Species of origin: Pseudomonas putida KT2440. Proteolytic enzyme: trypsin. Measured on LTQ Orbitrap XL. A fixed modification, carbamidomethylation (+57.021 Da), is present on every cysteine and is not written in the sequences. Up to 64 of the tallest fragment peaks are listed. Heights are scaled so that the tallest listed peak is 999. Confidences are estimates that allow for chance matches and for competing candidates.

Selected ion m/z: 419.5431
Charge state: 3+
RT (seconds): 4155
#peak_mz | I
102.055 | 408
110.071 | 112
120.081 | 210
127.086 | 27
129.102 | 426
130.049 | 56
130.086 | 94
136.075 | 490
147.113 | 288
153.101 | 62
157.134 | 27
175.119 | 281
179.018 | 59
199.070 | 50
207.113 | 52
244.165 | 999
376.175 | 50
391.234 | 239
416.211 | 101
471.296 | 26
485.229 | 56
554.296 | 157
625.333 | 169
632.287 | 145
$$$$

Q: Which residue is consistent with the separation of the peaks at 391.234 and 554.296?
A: Difference 163.062, in line with tyrosine (Y) (residue mass 163.063).

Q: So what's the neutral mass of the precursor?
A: 1255.607 Da, calculated as (m/z − 1.00728) × 3.

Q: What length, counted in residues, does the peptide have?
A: 11 amino acid residues.

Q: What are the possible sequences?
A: KSEASEAYFPK
Assignment confidence: 99%

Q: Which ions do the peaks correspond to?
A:
102.06,E immonium
120.08,F immonium
129.10,y1-H2O
130.09,y1-NH3
136.08,Y immonium
147.11,y1
244.17,y2
391.23,y3
416.21,b4
485.23,b5-H2O
554.30,y4
625.33,y5
632.29,b6

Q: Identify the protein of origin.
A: Ribonuclease R (rnr, Q88DE6), residues 786 to 796.

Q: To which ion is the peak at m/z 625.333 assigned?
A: The ion at m/z 625.333 is y5, corresponding to the last 5 residues (AYFPK), charge 1+.